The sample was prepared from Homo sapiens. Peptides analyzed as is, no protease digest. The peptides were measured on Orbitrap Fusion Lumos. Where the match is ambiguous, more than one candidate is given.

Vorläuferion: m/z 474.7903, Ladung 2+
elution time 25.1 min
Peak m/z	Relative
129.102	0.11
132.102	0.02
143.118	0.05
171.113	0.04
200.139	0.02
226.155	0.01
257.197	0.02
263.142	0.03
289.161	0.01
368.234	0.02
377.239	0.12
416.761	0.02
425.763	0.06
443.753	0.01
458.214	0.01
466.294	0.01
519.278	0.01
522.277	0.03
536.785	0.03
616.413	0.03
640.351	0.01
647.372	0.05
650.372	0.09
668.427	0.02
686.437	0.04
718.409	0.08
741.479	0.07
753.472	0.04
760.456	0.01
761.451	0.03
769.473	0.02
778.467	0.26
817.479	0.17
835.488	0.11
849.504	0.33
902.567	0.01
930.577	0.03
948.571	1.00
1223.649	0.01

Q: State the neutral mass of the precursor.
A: 947.566 Da, i.e. (m/z − 1.00728) × 2.

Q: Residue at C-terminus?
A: The residue is leucine or isoleucine (L/I).

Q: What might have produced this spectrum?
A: VAKKKMML
Confidence: 99%

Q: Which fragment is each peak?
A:
- y(1)+, 132.10
- a(2)+, 143.12
- b(2)+, 171.11
- y(2)+, 263.14
- KKMM internal, 519.28
- y(4)+, 522.28
- y(5)+, 650.37
- b(6)-H2O+, 668.43
- b(6)+, 686.44
- y(6)+, 778.47
- b(7)+, 817.48
- y(7)+, 849.50
- precursor+, 948.57

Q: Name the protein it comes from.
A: Chromodomain-helicase-DNA-binding protein 4 (CHD4, Q14839), residues 1187 to 1194.

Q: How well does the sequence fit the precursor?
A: Calculation gives m/z 474.7903, hence an error of 0.0 ppm.